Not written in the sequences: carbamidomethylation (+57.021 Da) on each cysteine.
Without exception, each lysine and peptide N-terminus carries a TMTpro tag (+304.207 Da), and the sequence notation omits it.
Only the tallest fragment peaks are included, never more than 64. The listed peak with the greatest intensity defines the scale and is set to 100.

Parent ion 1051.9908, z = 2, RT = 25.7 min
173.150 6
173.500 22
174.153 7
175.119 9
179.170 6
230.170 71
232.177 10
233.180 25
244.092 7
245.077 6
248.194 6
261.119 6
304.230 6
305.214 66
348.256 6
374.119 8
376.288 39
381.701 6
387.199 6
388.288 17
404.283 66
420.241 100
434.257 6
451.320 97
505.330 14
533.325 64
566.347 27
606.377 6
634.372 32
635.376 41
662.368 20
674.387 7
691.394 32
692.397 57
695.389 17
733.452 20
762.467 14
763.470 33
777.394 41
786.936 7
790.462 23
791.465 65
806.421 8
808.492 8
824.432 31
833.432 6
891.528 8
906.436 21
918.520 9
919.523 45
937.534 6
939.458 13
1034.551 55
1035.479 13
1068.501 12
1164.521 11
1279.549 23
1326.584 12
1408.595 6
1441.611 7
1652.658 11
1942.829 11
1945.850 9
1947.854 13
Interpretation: VEEDEEEDEEDK [99%]
Source protein: SNF-related serine/threonine-protein kinase (Snrk, Q63553)
Observed mass: 2101.967 Da
Order not shown by the fragments: none
Peak labels:
451.320: y1
566.347: y2
695.389: y3
824.432: y4
939.458: y5
1068.501: y6
1326.584: y8
1441.611: y9
404.283: b1
533.325: b2
662.368: b3
777.394: b4
906.436: b5
1035.479: b6
1164.521: b7
1279.549: b8
1408.595: b9
1652.658: b11
806.421: y4-H2O
376.288: a1
505.330: a2
634.372: a3
245.077: internal ED
374.119: internal EED
305.214: tag ion

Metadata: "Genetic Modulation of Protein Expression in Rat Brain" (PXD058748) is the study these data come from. The specimen is from Rattus norvegicus. The sample: material: whole brain. Peptides were generated by digestion with trypsin. Fragmentation: HCD; instrument: Orbitrap Fusion.